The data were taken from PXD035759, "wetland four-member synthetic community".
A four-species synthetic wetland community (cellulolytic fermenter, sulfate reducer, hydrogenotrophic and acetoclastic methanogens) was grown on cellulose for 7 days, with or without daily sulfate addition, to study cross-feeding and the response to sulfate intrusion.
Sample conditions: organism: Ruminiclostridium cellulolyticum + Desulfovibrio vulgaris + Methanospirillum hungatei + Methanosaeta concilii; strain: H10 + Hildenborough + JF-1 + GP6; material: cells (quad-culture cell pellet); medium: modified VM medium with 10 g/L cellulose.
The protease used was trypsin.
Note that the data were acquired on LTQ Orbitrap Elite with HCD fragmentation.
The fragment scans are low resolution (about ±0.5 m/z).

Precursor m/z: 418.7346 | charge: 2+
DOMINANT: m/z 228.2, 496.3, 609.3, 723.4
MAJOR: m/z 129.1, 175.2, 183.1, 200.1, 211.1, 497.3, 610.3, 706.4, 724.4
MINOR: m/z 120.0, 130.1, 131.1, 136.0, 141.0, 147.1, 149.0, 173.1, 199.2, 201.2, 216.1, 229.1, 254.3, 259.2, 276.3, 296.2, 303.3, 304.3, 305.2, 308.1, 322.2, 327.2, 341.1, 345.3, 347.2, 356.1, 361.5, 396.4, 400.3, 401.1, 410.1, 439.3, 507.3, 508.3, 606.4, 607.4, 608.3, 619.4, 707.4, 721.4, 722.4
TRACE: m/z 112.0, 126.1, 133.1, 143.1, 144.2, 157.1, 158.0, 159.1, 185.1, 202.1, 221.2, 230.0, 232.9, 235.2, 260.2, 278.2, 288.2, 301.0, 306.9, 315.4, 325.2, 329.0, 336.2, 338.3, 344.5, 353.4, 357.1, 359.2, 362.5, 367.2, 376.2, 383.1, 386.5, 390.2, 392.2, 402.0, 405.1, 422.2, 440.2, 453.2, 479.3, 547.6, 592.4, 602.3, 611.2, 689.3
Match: INLGYTR
Assignment confidence: secure, 99%
Alternatives: nothing close
PTMs: none | Matched intensity: 55% | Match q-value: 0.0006 | Organism: Nitratidesulfovibrio vulgaris | Precursor neutral mass: 835.455 Da | Stretches of unproven order: none
Ion assignments: 136.0 = immonium Y, 157.1 = y1-H2O, 175.2 = y1, 200.1 = a2, 211.1 = b2-NH3, 228.2 = b2, 259.2 = y2-NH3, 276.3 = y2, 439.3 = y3, 440.2 = y3 isotope, 479.3 = y4-NH3, 496.3 = y4, 497.3 = y4 isotope, 592.4 = y5-NH3, 609.3 = y5, 610.3 = y5 isotope, 706.4 = y6-NH3, 707.4 = y6-NH3 isotope, 723.4 = y6, 724.4 = y6 isotope